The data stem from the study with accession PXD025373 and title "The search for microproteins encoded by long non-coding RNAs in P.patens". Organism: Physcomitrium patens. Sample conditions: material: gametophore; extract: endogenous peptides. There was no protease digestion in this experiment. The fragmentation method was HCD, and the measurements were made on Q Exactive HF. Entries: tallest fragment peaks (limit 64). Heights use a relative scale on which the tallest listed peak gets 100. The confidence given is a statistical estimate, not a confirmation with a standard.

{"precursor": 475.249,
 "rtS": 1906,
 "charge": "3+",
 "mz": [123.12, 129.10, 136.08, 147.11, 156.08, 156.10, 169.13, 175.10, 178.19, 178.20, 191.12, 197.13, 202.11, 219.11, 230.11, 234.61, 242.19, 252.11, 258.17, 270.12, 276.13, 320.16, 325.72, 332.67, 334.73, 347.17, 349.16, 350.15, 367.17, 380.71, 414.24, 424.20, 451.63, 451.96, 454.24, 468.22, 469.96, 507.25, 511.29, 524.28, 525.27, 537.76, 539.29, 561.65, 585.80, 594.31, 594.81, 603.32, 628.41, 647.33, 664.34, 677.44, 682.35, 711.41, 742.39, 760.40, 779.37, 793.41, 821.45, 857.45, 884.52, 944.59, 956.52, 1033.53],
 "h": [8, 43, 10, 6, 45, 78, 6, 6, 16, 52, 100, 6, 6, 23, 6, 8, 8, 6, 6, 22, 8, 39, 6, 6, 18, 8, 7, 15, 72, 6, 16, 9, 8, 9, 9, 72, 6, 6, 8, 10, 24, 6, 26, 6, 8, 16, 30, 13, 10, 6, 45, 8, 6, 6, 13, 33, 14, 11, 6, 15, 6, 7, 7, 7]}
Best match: AFQGLKDPVTPNH
Confidence: near certain
Modifications: none; Intensity explained: 58%; Bond coverage: 10 of 12; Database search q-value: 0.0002
Fragment annotation:
- y1, 156.08
- internal-PV-CO, 169.13
- a2, 191.12
- internal-PV, 197.13
- b2, 219.11
- y4^2+, 234.61
- internal-LK, 242.19
- y2-H2O, 252.11
- y2, 270.12
- internal-FQ, 276.13
- y6^2+, 332.67
- b3, 347.17
- y3-H2O, 349.16
- y3-NH3, 350.15
- y3, 367.17
- b7^2+, 380.71
- internal-GLKD, 414.24
- y8^2+, 454.24
- y4, 468.22
- y10^2+, 539.29
- y11-H2O^2+, 594.31
- y11-NH3^2+, 594.81
- y11^2+, 603.32
- y6, 664.34
- b7-H2O, 742.39
- b7, 760.40
- y7, 779.37
- b8, 857.45
- b9, 956.52